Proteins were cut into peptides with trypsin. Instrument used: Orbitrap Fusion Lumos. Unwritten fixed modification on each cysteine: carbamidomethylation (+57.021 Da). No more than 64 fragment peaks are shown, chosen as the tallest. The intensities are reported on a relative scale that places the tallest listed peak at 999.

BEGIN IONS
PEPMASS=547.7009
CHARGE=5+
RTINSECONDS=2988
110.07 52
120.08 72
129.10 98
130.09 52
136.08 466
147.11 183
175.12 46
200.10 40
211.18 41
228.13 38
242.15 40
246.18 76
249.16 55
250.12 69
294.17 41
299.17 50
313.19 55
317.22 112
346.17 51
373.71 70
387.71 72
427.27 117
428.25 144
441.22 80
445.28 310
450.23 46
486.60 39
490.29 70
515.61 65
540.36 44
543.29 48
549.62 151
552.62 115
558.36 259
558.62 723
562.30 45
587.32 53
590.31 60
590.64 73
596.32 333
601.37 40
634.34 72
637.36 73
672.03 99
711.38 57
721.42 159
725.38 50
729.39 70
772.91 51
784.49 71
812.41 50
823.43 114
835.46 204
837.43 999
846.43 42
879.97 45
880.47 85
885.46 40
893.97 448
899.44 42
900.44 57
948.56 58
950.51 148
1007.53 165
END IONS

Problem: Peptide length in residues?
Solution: It contains 23 residues.

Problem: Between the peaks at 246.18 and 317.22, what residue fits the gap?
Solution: The gap amounts to 71.04; the matching residue is alanine (A) at residue mass 71.04.

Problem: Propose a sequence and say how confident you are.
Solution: RHPVFHAEDRLVSELLNYIQAVK
Certainty: very high

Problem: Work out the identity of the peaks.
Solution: 110.07 [Imm-H]; 120.08 [Imm-F]; 129.10 [y1-H2O]; 130.09 [y1-NH3]; 136.08 [Imm-Y]; 147.11 [y1]; 200.10 [int. QA]; 228.13 [int. LN]; 242.15 [int. IQ]; 246.18 [y2]; 294.17 [b2]; 299.17 [int. QAV]; 313.19 [int. IQA]; 317.22 [y3]; 387.71 [b6^2]; 427.27 [y4-H2O]; 428.25 [y4-NH3]; 445.28 [y4]; 486.60 [b12^3]; 490.29 [b4]; 515.61 [b13^3]; 558.36 [y5]; 558.62 [b14^3]; 596.32 [b15^3]; 637.36 [b5]; 672.03 [b17^3]; 721.42 [y6]; 729.39 [b12^2]; 772.91 [b13^2]; 835.46 [y7]; 837.43 [b14^2]; 885.46 [b15-NH3^2]; 893.97 [b15^2]; 950.51 [b16^2]; 1007.53 [b17^2]

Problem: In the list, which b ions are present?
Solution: b2, b4, b5, b6, b12, b13, b14, b15, b16 and b17.

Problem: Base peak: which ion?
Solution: Ion: b14^2. m/z: 837.43. Corresponds to the first 14 residues (RHPVFHAEDRLVSE), charge 2+.

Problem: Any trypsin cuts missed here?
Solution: Yes, 2; the enzyme did not cut after R1 and R10.

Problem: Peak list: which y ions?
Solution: y1, y2, y3, y4, y5, y6 and y7.